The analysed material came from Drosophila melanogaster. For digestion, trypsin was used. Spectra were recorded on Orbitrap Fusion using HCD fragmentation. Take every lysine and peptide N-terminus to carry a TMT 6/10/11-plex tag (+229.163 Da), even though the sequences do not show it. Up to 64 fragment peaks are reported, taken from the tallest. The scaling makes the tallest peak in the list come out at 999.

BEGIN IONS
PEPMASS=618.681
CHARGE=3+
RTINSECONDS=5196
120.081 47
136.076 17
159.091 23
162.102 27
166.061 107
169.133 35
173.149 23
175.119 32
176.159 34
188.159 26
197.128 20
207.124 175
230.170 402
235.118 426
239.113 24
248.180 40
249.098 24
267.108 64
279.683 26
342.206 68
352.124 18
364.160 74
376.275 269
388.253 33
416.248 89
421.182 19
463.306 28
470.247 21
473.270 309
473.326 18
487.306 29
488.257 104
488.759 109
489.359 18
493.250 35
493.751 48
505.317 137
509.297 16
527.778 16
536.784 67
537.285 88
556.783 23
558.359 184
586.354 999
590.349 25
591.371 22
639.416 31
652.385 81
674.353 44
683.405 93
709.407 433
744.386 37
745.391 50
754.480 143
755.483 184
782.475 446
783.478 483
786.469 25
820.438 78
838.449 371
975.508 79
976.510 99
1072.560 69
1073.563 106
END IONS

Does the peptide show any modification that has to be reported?
No modification to report.

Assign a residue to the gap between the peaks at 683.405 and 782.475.
Here the gap is 99.070, a match for valine (V) with its residue mass of 99.068.

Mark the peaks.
[(376.275, "y1"), (505.317, "y2"), (652.385, "y3"), (709.407, "y4"), (838.449, "y5"), (975.508, "y6"), (488.257, "y6++"), (1072.560, "y7"), (536.784, "y7++"), (416.248, "b1"), (473.270, "b2"), (586.354, "b3"), (683.405, "b4"), (782.475, "b5"), (487.306, "y2-H2O"), (820.438, "y5-H2O"), (527.778, "y7-H2O++"), (388.253, "a1"), (558.359, "a3"), (754.480, "a5"), (169.133, "int(PV-CO)"), (197.128, "int(PV)"), (207.124, "int(PH-CO)"), (235.118, "int(PH)"), (239.113, "int(HE-CO)"), (249.098, "int(HE-H2O)"), (267.108, "int(HE)"), (364.160, "int(PHE)"), (421.182, "int(PHEG)"), (120.081, "imm F"), (159.091, "imm W"), (230.170, "cleaved tag"), (488.759, "y6++ M+1"), (537.285, "y7++ M+1")]

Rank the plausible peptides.
WGIPVPHEGFEK
Est. probability: 99%
Runners-up: none found